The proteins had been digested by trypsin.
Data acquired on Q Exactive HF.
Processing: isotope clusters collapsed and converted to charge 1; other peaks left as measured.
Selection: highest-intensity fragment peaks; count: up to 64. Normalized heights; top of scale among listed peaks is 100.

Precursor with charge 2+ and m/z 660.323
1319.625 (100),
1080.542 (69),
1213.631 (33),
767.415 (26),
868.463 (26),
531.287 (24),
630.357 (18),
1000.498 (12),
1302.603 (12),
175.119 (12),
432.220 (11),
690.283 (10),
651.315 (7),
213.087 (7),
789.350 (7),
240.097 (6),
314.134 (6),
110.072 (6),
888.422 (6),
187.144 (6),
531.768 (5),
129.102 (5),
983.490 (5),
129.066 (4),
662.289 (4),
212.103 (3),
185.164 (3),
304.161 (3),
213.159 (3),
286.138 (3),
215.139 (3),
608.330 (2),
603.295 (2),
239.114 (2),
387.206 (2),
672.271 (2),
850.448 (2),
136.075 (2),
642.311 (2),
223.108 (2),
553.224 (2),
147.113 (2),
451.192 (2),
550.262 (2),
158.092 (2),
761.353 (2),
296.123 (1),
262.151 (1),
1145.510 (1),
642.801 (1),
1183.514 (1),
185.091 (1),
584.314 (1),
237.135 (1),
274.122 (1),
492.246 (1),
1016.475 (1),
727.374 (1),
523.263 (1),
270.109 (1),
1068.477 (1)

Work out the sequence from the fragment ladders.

Precursor neutral mass is 1318.631 Da (m/z 660.323, charge state 2+).

y ladder (C-terminus first), start = water + proton (19.018):
y1 175.119: +156.101 = R
y2 304.161: +129.042 = E
y3 432.220: +128.059 = Q
y4 531.287: +99.067 = V
y5 630.357: +99.070 = V
y6 767.415: +137.058 = H
y7 868.463: +101.048 = T
y8 983.490: +115.027 = D
y9 1080.542: +97.052 = P
From the last y ion to the intact peptide (MH+): 239.10 = residues left unassigned

The b ions, taken from the N-terminus, build up from a proton (1.007):
b? 240.097: +239.090 = residues left unassigned
b? 553.224: +313.127 = residues left unassigned
b? 690.283: +137.059 = H
b? 789.350: +99.067 = V
b? 888.422: +99.072 = V
b? 1016.475: +128.053 = Q
Step from the final b ion to the whole peptide (MH+ - H2O): 285.15 = possibly E + R, or V + W

Putting the steps together: [239.090]PDTHVVQER. This is not a full sequence.

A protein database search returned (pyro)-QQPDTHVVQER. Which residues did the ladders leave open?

Gap 239.090 -> (pyro)-QQ (239.091)
Whole peptide: calculated 1318.627 Da, measured 1318.631.

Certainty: 99%
Ions assigned:
mz,ion
110.07,immonium H
158.09,y1-NH3
175.12,y1
185.09,PD-CO internal
212.10,a2
213.09,PD internal
237.14,HV internal
239.11,TH internal
240.10,b2
296.12,PDT-H2O internal
304.16,y2
314.13,PDT internal
432.22,y3
451.19,PDTH internal
492.25,y8²⁺
531.29,y4
531.77,y9-H2O²⁺
550.26,PDTHV internal
553.22,b5
630.36,y5
651.32,p-H2O²⁺
662.29,a6
672.27,b6-H2O
690.28,b6
761.35,a7
767.42,y6
789.35,b7
850.45,y7-H2O
868.46,y7
888.42,b8
983.49,y8
1016.48,b9
1080.54,y9
1319.63,p